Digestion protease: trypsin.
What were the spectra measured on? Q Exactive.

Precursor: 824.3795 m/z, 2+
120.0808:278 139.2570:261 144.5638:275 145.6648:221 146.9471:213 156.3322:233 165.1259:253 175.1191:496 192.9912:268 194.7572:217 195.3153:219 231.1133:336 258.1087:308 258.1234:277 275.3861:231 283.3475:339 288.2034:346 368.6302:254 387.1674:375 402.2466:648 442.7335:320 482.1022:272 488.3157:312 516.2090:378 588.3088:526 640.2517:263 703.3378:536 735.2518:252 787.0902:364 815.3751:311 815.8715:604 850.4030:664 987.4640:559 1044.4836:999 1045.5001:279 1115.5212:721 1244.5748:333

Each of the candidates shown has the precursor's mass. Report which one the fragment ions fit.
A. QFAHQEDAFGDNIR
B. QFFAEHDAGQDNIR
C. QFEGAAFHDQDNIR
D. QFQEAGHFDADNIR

D

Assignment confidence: secure
Fragment annotation: y1 at 175.12; y2 at 288.20; y3 at 402.25; y5 at 588.31; y6 at 703.34; y7 at 850.40; y8 at 987.46; y9 at 1044.48; y10 at 1115.52; y11 at 1244.57; b2-H2O at 258.12; b3-NH3 at 387.17; b4-NH3 at 516.21; p-H2O^2+ at 815.38; p-NH3^2+ at 815.87; QE internal at 258.11; imm F at 120.08